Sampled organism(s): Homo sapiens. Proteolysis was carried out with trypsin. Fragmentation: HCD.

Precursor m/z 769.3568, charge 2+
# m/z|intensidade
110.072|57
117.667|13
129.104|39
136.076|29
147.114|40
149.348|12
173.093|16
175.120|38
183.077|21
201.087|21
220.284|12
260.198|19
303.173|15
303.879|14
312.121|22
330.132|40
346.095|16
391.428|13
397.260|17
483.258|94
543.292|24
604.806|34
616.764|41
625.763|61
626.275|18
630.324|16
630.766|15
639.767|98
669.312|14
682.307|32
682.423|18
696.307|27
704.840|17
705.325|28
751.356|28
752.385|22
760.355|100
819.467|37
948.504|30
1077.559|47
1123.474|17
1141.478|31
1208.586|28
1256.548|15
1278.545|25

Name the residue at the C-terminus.
K (lysine).

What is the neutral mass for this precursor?
(m/z − 1.00728) × 2 = 1536.699 Da.

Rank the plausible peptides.
EAEMEEHREHIK (0.99)

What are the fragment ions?
| m/z | ion |
|---|---|
| 110.072 | imm(H) |
| 129.104 | y1-18 |
| 147.114 | y1 |
| 173.093 | a2 |
| 183.077 | b2-18 |
| 201.087 | b2 |
| 260.198 | y2 |
| 312.121 | b3-18 |
| 330.132 | b3 |
| 397.260 | y3 |
| 604.806 | y9(2+) |
| 630.766 | b10-18(2+) |
| 639.767 | b10(2+) |
| 669.312 | y10(2+) |
| 696.307 | b11(2+) |
| 704.840 | y11(2+) |
| 760.355 | p-18(2+) |
| 819.467 | y6 |
| 948.504 | y7 |
| 1077.559 | y8 |
| 1123.474 | b9-18 |
| 1141.478 | b9 |
| 1208.586 | y9 |
| 1278.545 | b10 |

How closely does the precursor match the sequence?
The error is 0.0 ppm, given a calculated m/z of 769.3568.